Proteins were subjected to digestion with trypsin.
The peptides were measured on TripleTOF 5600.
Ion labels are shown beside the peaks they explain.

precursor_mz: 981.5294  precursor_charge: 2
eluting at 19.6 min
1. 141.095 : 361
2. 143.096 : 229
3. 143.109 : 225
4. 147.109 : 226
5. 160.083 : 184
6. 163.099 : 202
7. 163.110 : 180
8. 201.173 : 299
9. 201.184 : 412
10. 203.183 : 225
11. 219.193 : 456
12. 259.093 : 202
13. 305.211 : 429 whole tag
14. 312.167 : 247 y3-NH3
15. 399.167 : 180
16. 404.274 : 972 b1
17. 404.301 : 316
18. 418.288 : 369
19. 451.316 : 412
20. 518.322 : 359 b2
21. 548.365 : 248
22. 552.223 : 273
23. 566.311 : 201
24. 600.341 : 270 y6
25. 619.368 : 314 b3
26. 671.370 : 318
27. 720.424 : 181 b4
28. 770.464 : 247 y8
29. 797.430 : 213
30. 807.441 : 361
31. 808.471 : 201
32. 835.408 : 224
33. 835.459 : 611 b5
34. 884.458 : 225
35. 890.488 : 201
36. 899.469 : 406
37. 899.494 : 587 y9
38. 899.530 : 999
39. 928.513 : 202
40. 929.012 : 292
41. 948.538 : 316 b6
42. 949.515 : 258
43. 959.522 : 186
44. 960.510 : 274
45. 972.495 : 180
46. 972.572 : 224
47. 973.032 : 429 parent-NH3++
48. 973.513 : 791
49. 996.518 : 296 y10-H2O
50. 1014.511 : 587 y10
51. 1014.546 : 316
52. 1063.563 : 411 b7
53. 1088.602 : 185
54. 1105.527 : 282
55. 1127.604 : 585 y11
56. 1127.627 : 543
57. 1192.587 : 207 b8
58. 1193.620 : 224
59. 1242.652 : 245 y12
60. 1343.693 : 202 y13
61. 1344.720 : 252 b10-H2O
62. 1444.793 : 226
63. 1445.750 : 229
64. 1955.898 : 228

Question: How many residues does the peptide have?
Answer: Residues: 16.

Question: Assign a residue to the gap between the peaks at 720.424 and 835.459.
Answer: A gap of 115.035 fits aspartate (D), residue mass 115.027.

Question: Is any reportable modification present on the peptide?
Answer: Yes, record an iTRAQ 8-plex tag on the N-terminus and deamidation on N7.

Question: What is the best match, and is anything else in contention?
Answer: [+304.2054]-VNTTDLN[+0.9840]EVASAIGPR (99%)

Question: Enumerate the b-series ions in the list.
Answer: b1, b2, b3, b4, b5, b6, b7 and b8.